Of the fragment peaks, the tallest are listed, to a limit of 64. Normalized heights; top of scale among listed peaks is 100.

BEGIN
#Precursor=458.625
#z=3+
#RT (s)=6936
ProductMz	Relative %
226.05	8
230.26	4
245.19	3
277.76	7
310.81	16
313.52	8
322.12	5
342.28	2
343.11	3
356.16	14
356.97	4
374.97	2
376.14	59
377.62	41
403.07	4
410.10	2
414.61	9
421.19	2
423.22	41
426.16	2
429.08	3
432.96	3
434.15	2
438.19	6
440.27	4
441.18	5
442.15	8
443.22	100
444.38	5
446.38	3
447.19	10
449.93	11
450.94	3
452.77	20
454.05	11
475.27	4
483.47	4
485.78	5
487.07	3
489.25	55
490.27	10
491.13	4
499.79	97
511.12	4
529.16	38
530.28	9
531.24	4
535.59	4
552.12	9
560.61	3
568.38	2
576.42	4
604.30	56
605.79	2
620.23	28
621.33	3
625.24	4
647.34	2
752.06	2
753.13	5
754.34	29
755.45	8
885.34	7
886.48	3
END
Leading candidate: [TMT6plex]-VTVPQMIK[TMT6plex] [0.99]
Intensity explained: 69%
Cleavages seen: 5 of 7
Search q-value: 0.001
Neutral mass: 1372.853 Da
Assigned peaks:
376.14  y1
489.25  y2
620.23  y3
310.81  y3++
423.22  y5++
529.16  b3
313.52  b4++
754.34  b5
377.62  b5++
885.34  b6
443.22  b6++
499.79  b7++
414.61  y5-NH3++ or y5-H2O++
452.77  precursor-H2O+++
490.27  y2 iso1
530.28  b3 iso1
621.33  y3 iso1
755.45  b5 iso1
886.48  b6 iso1

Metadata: Organisms in this study: Homo sapiens and Mus musculus. The sample: material: hippocampus; tmt channels: Ubqln2 knockout and wild type littermates mixed; method: TMT10-plex SPS-MS3, Orbitrap Fusion; fraction: 6. The digestion used trypsin. The spectra were recorded with CID fragmentation. MS2 resolution: low (0.5 m/z tolerance).